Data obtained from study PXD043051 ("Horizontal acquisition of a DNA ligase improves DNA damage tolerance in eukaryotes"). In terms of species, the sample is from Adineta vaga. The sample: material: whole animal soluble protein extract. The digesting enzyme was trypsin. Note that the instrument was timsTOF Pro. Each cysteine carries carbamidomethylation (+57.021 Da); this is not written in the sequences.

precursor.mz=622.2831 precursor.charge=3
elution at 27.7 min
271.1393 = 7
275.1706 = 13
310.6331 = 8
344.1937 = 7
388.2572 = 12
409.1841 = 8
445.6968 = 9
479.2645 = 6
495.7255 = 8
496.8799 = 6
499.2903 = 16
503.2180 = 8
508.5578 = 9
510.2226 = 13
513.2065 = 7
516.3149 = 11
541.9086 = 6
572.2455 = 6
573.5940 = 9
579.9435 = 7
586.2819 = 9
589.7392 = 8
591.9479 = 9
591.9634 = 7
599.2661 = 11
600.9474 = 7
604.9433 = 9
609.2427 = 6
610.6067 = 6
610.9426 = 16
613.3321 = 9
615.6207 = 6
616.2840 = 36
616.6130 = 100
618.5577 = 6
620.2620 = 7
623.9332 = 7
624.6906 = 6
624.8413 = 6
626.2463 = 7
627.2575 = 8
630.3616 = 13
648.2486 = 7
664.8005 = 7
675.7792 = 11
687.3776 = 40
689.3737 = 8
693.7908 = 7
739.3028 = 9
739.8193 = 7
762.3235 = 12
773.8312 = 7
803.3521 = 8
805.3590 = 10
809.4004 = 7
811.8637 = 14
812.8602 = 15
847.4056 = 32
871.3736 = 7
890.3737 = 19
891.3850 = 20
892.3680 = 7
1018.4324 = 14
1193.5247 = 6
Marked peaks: -
Call: no reliable match
Precursor neutral mass: 1863.827 Da